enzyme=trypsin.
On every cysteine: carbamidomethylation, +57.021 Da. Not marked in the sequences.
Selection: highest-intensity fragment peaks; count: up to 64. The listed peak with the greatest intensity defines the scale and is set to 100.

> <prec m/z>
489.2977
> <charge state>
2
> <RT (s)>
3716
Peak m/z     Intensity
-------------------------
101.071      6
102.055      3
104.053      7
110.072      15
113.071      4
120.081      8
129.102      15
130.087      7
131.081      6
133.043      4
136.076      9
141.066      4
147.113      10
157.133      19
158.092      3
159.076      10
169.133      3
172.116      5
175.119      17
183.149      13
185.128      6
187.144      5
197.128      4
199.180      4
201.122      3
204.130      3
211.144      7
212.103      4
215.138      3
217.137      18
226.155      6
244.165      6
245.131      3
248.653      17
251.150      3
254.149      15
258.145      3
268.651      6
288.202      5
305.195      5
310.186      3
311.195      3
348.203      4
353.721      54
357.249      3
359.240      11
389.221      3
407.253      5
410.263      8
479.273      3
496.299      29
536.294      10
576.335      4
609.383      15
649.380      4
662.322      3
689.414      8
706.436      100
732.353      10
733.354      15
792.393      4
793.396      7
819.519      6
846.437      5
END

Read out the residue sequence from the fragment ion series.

The precursor has m/z 489.2977 and charge 2+, which gives a neutral mass of 976.581 Da.

With water plus a proton (19.018) as the starting point, the y ladder from the C-terminus reads:
y1 175.119: +156.101 = R
y2 288.202: +113.083 = L/I
y3 359.240: +71.038 = A
y4 496.299: +137.059 = H
y5 609.383: +113.084 = L/I
y6 706.436: +97.053 = P
y7 819.519: +113.083 = L/I
Interval from the last y ion to the full peptide (MH+): 158.07 = a gap consistent with A + S, or G + T

Together the steps give [158.07 Da]LPLHALR, with each open stretch written as its mass. I and L are not distinguished.

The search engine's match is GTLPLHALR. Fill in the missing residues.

158.07: GT, 158.069 by calculation
Total: 976.582 Da calculated, 976.581 Da from the precursor.

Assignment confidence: 0.99
Peaks accounted for: y1 (175.119), y2 (288.202), y3 (359.240), y4 (496.299), y4++ (248.653), y5 (609.383), y5++ (305.195), y6 (706.436), y6++ (353.721), y7 (819.519), y7++ (410.263), b2 (159.076), y1-NH3 (158.092), y4-NH3 (479.273), y6-NH3 (689.414), b2-H2O (141.066), b3-H2O (254.149), a2 (131.081), a3 (244.165), internal AL-CO (157.133), internal LP-CO (183.149), internal AL (185.128), internal TL-CO (187.144), internal TL-H2O (197.128), internal LP (211.144), internal TL (215.138), internal LH (251.150), internal PLH (348.203), H immonium (110.072)
Another precursor seems to contribute: RLHEIQISTGAIK, charge 3, m/z 489.29; its peaks: y1 (147.113), b3 (407.253), b4 (536.294), y6 (576.335), b5 (649.380)